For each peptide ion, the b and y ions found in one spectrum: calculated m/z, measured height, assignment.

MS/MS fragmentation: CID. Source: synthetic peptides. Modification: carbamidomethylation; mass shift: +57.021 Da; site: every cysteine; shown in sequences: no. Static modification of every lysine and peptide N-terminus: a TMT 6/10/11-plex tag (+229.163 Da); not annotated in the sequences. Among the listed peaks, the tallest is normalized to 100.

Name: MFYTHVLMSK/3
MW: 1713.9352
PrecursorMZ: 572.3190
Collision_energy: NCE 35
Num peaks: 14
376.276 17 y1
455.228 60 b5++
463.308 30 y2
472.283 2 y6++
504.762 100 b6++
561.304 43 b7++
594.348 45 y3
626.825 21 b8++
670.341 9 b9++
671.342 4 b3
707.432 70 y4
772.390 17 b4
806.501 13 y5
909.449 6 b5

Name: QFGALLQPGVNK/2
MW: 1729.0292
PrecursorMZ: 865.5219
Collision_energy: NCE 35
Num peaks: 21
358.229 10 b1
376.276 6 y1
490.319 10 y2
505.297 7 b2
562.319 6 b3
589.387 3 y3
633.356 17 b4
646.409 6 y4
743.461 100 y5
746.440 40 b5
859.524 6 b6
871.520 3 y6
984.604 14 y7
987.582 61 b7
1097.688 8 y8
1141.657 1 b9
1168.725 3 y9
1225.747 8 y10
1240.725 5 b10
1354.768 3 b11
1372.815 9 y11

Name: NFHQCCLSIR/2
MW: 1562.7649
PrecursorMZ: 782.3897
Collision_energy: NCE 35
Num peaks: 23
344.213 66 b1
375.235 13 y3
458.718 22 b5++
468.723 7 y7++
488.319 38 y4
491.282 70 b2
537.253 11 y8++
538.734 44 b6++
595.276 26 b7++
628.340 56 b3
638.792 37 b8++
648.350 18 y5
695.334 22 b9++
756.399 52 b4
808.380 61 y6
916.430 39 b5
936.439 100 y7
1073.498 83 y8
1076.460 26 b6
1189.544 22 b7
1220.566 74 y9
1276.576 6 b8
1389.661 46 b9

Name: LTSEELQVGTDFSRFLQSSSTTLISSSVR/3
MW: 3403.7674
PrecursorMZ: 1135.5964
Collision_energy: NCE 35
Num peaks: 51
343.254 3 b1
444.302 3 b2
448.251 1 y4
531.334 1 b3
535.283 3 y5
648.367 2 y6
660.377 8 b4
733.396 2 y14++
761.452 5 y7
789.419 15 b5
862.499 4 y8
884.981 3 y16++
896.968 8 b14++
902.503 10 b6
928.497 6 y17++
963.547 5 y9
970.502 7 b15++
1002.031 100 y18++
1027.044 10 b16++
1030.562 27 b7
1050.579 9 y10
1059.545 2 y19++
1091.073 19 b17++
1110.069 8 y20++
1137.611 2 y11
1178.105 3 b19++
1186.652 4 b9
1188.114 12 y22++
1221.621 2 b20++
1224.643 11 y12
1252.143 4 y23++
1272.145 3 b21++
1287.699 5 b10
1308.685 26 y24++
1322.669 3 b22++
1352.702 8 y13
1373.206 19 y25++
1379.211 7 b23++
1402.726 28 b11
1435.753 10 b24++
1437.728 10 y26++
1465.786 6 y14
1479.269 2 b25++
1481.244 20 y27++
1522.785 10 b26++
1531.767 59 y28++
1549.795 3 b12
1566.301 4 b27++
1612.854 8 y15
1615.835 14 b28++
1636.827 1 b13

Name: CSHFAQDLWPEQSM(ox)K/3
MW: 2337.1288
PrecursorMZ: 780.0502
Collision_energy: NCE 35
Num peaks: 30
376.276 5 y1
381.184 1 b4++
416.702 2 b5++
480.732 4 b6++
482.752 50 y6++
523.311 3 y2
538.245 42 b7++
575.792 16 y7++
594.787 57 b8++
610.343 9 y3
614.292 4 b3
632.334 1 y8++
687.827 78 b9++
736.353 8 b10++
738.402 6 y4
753.877 2 y10++
761.360 5 b4
800.874 2 b11++
832.397 3 b5
864.904 9 b12++
867.444 4 y5
908.420 4 b13++
960.456 2 b6
964.497 100 y6
981.937 3 b14++
1075.483 3 b7
1150.576 10 y7
1188.567 10 b8
1263.661 2 y8
1374.646 21 b9

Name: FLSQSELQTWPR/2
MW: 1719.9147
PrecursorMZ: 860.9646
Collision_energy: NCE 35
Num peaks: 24
272.172 11 y2
377.239 50 b1
458.251 13 y3
490.323 42 b2
559.299 24 y4
572.791 2 y9++
577.355 24 b3
616.307 1 y10++
672.849 2 y11++
687.357 31 y5
705.413 26 b4
792.445 19 b5
800.441 80 y6
921.488 71 b6
929.484 13 y7
1016.516 41 y8
1034.572 37 b7
1144.575 29 y9
1162.631 34 b8
1231.607 100 y10
1263.678 29 b9
1344.691 65 y11
1449.758 11 b10
1546.810 7 b11

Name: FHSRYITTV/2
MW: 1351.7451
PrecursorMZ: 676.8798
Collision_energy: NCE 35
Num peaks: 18
219.134 3 y2
377.239 20 b1
379.219 18 b4++
460.751 22 b5++
488.764 5 y8++
514.298 13 b2
517.293 25 b6++
567.817 23 b7++
596.329 38 y5
601.330 7 b3
618.340 100 b8++
752.430 2 y6
757.431 7 b4
839.462 13 y7
920.494 3 b5
976.521 37 y8
1033.578 7 b6
1134.626 3 b7

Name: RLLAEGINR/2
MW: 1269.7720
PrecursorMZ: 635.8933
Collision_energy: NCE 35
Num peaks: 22
230.137 9 y4++
289.162 3 y2
342.242 3 b4++
386.271 21 b1
402.246 3 y3
406.763 8 b5++
435.274 7 b6++
443.261 5 y8++
459.267 100 y4
491.816 8 b7++
499.355 5 b2
548.837 29 b8++
588.310 9 y5
612.439 12 b3
659.347 9 y6
683.477 11 b4
772.431 15 y7
812.519 79 b5
869.541 7 b6
885.515 51 y8
982.625 10 b7
1096.668 53 b8

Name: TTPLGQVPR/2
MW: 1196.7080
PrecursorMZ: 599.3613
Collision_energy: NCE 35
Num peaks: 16
175.119 2 y1
272.172 11 y2
331.218 26 b1
371.240 6 y3
383.732 2 y7++
432.266 34 b2
499.299 3 y4
556.320 11 y5
642.402 21 b4
669.404 4 y6
699.424 8 b5
766.457 100 y7
827.482 51 b6
867.505 49 y8
926.551 66 b7
1023.604 5 b8

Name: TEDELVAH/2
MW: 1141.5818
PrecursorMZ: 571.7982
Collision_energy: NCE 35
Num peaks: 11
227.114 26 y2
326.182 5 y3
331.218 1 b1
439.266 5 y4
460.260 6 b2
575.287 2 b3
683.336 2 y6
704.330 13 b4
817.414 33 b5
916.482 65 b6
987.520 100 b7

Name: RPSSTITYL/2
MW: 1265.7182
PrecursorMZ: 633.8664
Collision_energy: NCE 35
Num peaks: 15
295.165 10 y2
379.722 6 b5++
386.271 5 b1
396.213 2 y3
436.264 12 b6++
486.787 64 b7++
568.319 100 b8++
570.356 3 b3
610.345 5 y5
657.388 1 b4
758.436 3 b5
871.520 19 b6
881.461 3 y8
972.568 26 b7
1135.631 3 b8

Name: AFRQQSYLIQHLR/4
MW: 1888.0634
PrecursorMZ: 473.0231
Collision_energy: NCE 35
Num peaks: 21
175.119 3 y1
213.135 2 y3++
277.164 1 y4++
288.203 5 y2
302.692 1 b3++
333.706 3 y5++
390.248 1 y6++
425.262 24 y3
430.751 2 b5++
448.276 1 b2
515.296 1 y8++
530.295 2 y12+++
534.630 2 b11+++
553.320 26 y4
555.798 25 b7++
572.325 2 b12+++
579.325 10 y9++
612.340 100 b8++
666.405 5 y5
668.882 33 b9++
732.912 10 b10++

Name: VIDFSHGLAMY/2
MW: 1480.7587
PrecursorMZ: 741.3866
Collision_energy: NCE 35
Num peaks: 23
313.122 1 y2
329.239 1 b1
442.323 2 b2
464.758 9 b6++
493.269 27 b7++
497.243 1 y4
549.811 32 b8++
554.264 2 y5
557.350 16 b3
577.271 2 y10++
585.329 100 b9++
650.850 77 b10++
691.323 5 y6
704.418 4 b4
778.355 1 y7
791.450 8 b5
925.424 5 y8
928.509 11 b6
985.530 2 b7
1040.451 1 y9
1098.615 2 b8
1153.535 1 y10
1169.652 1 b9

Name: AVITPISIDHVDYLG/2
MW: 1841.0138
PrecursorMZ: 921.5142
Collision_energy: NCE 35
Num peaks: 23
301.207 3 b1
400.276 3 b2
513.360 6 b3
614.407 9 b4
638.877 27 b10++
665.338 2 y12++
688.411 30 b11++
703.341 6 y6
711.460 1 b5
721.880 6 y13++
745.924 62 b12++
771.414 3 y14++
818.368 8 y7
824.544 6 b6
827.456 100 b13++
883.998 96 b14++
1018.484 1 y9
1024.660 4 b8
1139.687 13 b9
1228.621 4 y11
1276.746 2 b10
1329.668 3 y12
1442.753 1 y13